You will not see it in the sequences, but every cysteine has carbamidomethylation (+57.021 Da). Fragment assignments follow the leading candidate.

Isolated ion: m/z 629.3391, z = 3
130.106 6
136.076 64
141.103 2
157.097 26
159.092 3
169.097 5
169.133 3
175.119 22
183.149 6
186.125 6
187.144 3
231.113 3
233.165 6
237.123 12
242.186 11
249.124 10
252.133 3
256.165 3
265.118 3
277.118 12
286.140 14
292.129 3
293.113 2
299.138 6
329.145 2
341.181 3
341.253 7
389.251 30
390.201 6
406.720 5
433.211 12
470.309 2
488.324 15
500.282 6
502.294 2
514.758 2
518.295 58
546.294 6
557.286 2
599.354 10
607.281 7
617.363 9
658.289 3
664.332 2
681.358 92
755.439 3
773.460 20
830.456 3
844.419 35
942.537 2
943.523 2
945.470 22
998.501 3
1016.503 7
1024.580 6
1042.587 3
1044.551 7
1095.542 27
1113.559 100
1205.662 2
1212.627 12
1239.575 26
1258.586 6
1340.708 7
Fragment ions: y1 +R = 175.119, y3 +TL = 389.251, y4 +E = 518.295, y5 +Y = 681.358, y5++ = 341.181, y6 +Y = 844.419, y7 +T = 945.470, y8 +A = 1016.503, y9 +P = 1113.559, y9++ = 557.286, y10 +V = 1212.627, b2 +GV = 157.097, b3 +E = 286.140, b4 +F = 433.211, b5 +I = 546.294, b7 +KV = 773.460, b10 +PAT = 1042.587, b11 +Y = 1205.662, y3-H2O++ = 186.125, y4-H2O = 500.282, y5-NH3 = 664.332, y8-H2O = 998.501, y9-H2O = 1095.542, b7-H2O = 755.439, b10-H2O = 1024.580, int(PA-CO) = 141.103, int(PA) = 169.097, int(TY-CO) = 237.123, int(IK) = 242.186, int(EF-CO) = 249.124, int(TY) = 265.118, int(EF) = 277.118, int(YE) = 293.113, int(IKV) = 341.253, int(EFI) = 390.201, int(FIKV) = 488.324, immonium Y = 136.076
Sequences that fit:
  GVEFIKVPATYYETLR: 99%
PTMs: none | Cleavages seen: 13 of 15 | Measured neutral mass: 1884.995 Da | Order taken from the database: G1-V2, T14-L15

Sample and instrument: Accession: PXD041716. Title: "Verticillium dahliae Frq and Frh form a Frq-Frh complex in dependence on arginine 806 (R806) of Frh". The sample was obtained from Verticillium dahliae JR2. Experimental condition: strain: JR2; material: mycelium; medium: simulated xylem medium; time: 2 days; extract: GFP pull-down eluate. The enzyme used for digestion was trypsin. MS used: Q Exactive HF. Note that fragments of known charge are reported as if singly charged.